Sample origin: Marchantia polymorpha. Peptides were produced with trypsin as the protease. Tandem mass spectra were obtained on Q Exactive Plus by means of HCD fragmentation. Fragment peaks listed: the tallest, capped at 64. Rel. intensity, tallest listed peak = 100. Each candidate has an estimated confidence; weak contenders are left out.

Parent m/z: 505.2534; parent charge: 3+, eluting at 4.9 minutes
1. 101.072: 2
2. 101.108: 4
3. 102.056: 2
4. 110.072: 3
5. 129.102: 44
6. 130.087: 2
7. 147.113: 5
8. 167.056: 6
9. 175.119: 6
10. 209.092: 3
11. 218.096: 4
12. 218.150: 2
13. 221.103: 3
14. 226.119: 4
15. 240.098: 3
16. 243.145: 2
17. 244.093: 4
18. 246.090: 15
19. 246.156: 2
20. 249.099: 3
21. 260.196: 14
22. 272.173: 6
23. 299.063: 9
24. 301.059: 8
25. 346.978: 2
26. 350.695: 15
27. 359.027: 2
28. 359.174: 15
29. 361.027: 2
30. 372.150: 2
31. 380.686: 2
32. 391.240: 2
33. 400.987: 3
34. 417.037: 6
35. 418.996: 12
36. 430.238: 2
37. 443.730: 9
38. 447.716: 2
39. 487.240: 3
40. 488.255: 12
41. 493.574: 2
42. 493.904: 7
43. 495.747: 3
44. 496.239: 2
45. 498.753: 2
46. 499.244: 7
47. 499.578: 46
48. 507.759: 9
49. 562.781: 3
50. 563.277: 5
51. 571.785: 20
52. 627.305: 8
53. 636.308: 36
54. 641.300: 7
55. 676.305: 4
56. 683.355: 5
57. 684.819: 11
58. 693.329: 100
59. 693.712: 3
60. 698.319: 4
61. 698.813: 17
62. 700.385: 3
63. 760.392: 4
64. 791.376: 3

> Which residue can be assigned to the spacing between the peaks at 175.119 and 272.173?
The match is proline (P): gap 97.054, residue mass 97.053.

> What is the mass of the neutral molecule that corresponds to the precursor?
(m/z − 1.00728) × 3 = 1512.738 Da.

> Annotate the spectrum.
{"y1 +R": 175.119, "y2 +P": 272.173, "y6": 700.385, "y6++": 350.695, "y8++ +GE": 443.730, "y9++ +Q": 507.759, "y10++ +Q": 571.785, "y11++ +E": 636.308, "y12++ +N": 693.329, "b2 +KN": 243.145, "y6-NH3": 683.355, "y9-H2O++": 498.753, "y10-H2O++": 562.781, "y10-NH3++": 563.277, "y11-H2O++": 627.305, "y12-NH3++": 684.819, "b2-NH3": 226.119, "a1": 101.108, "parent-H2O+++": 499.244, "parent-NH3+++": 499.578, "internal-NE": 244.093, "internal-NEQ": 372.150, "imm(Q)": 101.072, "imm(E)": 102.056}

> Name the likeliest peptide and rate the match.
KNEQQGEGSQRPR (confident)

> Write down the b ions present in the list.
b2.

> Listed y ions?
y1, y2, y6, y8, y9, y10, y11 and y12.

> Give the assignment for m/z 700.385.
Identity of m/z 700.385: y6 - the last 6 residues (GSQRPR), charge 1+.